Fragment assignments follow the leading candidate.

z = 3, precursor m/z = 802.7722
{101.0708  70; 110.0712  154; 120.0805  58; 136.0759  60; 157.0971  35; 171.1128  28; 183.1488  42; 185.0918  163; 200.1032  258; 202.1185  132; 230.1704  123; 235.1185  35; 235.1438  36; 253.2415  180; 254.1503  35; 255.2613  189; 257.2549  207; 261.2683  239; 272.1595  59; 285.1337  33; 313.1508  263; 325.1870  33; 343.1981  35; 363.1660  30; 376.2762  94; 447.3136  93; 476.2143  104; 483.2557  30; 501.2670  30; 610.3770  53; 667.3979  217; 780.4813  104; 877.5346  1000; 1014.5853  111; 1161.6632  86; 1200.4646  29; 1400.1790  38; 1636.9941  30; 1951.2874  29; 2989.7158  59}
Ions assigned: 376.2762 -> y1 +K[TMT6plex], 447.3136 -> y2 +A, 610.3770 -> y3 +Y, 667.3979 -> y4 +G, 780.4813 -> y5 +I, 877.5346 -> y6 +P, 1014.5853 -> y7 +H, 1161.6632 -> y8 +F, 185.0918 -> b2 +[Acetyl]-AA, 313.1508 -> b3 +Q, 476.2143 -> b4 +Y, 157.0971 -> a2, 171.1128 -> int VA, 200.1032 -> int AQ, 235.1185 -> int HP, 254.1503 -> int GLT-H2O, 272.1595 -> int GLT, 285.1337 -> int FH, 343.1981 -> int AGLT, 363.1660 -> int AQY, 101.0708 -> immonium Q, 110.0712 -> immonium H, 120.0805 -> immonium F, 136.0759 -> immonium Y, 230.1704 -> intact tag
Hits: {"[Acetyl]-AAQYVASAGLTAVFHPIGYAK[TMT6plex]": "99%"}
Mods: acetylation on the N-terminus and a TMT 6/10/11-plex tag on K21; Chemical formula: C110[13C]4H173N26[15N]O30; Monoisotopic mass: 2405.2946 Da; Bonds covered: 11 of 20; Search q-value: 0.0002; From protein: Mitochondrial carrier (MGAL_10B090747, A0A8B6CZS1); Residues: 2-22; Neutral mass: 2405.295 Da; Order not shown by the fragments: A1-A2, V5-V13

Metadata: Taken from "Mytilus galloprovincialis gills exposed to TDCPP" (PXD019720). This one is from Mytilus galloprovincialis. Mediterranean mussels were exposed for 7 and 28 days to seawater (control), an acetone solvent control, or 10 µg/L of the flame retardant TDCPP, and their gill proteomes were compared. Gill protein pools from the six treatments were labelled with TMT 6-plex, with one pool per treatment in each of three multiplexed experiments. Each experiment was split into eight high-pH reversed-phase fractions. Conditions of this sample: run type: fraction series; material: gills; mixed conditions: control, solvent control (acetone) and TDCPP 10 µg/L at 7 and 28 days; extract: high pH reversed-phase peptide fraction; fraction: fraction 7. Proteins were cut into peptides with trypsin. Instrument of acquisition: LTQ Orbitrap Elite.